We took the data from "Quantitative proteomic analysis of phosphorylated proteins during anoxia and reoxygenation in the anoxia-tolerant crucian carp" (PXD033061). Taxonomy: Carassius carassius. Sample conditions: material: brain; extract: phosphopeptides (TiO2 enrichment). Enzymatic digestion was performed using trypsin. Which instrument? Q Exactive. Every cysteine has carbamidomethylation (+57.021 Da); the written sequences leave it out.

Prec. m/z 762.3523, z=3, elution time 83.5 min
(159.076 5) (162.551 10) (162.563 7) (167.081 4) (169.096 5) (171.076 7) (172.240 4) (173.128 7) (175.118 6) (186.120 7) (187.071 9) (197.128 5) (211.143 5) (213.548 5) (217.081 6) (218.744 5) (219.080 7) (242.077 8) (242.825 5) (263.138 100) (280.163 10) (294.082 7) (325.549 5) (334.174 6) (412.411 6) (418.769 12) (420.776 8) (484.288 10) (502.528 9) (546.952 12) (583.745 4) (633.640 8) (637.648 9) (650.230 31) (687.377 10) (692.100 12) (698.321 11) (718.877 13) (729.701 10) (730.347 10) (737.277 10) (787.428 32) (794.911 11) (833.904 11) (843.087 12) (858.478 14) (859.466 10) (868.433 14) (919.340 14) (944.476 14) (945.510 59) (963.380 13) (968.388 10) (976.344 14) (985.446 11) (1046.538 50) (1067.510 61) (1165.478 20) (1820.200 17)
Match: DGS[Phospho]PLM[Oxidation]VTENVTSATTTHVTK
Confidence in the match: 90%
Mass error: +2.5 ppm
Intensity explained: 27%
Bonds covered: 7 of 20
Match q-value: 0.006
Order not fixed by the main ion series: D1-L5, V7-V11, H18-K21
Assigned peaks: b3-H3PO4 242.077, y4 484.288, b7-H3PO4 698.321, parent-H3PO4^3+ 729.701, y7 787.428, y15^2+ 794.911, y8 858.478, y16^2+ 868.433, y9 945.510, y10 1046.538